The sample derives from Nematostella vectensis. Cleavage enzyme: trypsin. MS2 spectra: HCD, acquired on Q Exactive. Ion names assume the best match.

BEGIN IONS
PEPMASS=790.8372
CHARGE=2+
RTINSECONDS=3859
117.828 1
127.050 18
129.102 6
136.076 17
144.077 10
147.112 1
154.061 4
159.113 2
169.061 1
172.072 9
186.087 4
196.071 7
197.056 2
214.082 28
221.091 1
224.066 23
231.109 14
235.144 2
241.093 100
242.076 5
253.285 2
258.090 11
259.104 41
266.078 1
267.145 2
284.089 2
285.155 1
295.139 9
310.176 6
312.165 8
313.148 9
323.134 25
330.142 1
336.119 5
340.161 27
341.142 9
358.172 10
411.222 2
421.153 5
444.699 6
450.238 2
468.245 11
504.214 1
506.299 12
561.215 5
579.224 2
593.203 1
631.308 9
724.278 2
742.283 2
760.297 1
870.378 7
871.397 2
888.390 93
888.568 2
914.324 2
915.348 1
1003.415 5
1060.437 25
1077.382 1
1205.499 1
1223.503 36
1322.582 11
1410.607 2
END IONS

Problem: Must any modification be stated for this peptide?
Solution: Yes, report carbamidomethylation on the N-terminus and carbamidomethylation on C8.

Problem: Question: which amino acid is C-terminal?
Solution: It is lysine (K).

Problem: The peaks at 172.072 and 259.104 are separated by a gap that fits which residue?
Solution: The two peaks differ by 87.032; this matches serine (S), residue mass 87.032.

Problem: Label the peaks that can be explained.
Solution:
- y1, 147.112
- y2, 310.176
- y3, 411.222
- y4, 468.245
- y5, 631.308
- y7, 888.390
- y7++, 444.699
- y8, 1003.415
- y9, 1060.437
- y10, 1223.503
- y11, 1322.582
- b1, 172.072
- b2, 259.104
- b3, 358.172
- y1-H2O, 129.102
- y4-H2O, 450.238
- y7-H2O, 870.378
- y10-H2O, 1205.499
- b2-H2O, 241.093
- b2-NH3, 242.076
- b3-H2O, 340.161
- b3-NH3, 341.142
- a1, 144.077
- a2, 231.109
- internal YG, 221.091
- internal PC[Carbamidomethyl], 258.090
- internal YGD, 336.119
- internal PC[Carbamidomethyl]Y, 421.153
- internal PC[Carbamidomethyl]YGT, 579.224
- internal PC[Carbamidomethyl]YGTY, 742.283
- Y immonium, 136.076

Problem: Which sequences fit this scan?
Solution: [Carbamidomethyl]-NSVYGDPC[Carbamidomethyl]YGTYK
Est. probability: 85%

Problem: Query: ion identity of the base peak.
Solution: That's b2-H2O at m/z 241.093, in other words the first 2 residues (NS), charge 1+ after loss of water.

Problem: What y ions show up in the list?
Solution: y1, y2, y3, y4, y5, y7, y8, y9, y10 and y11.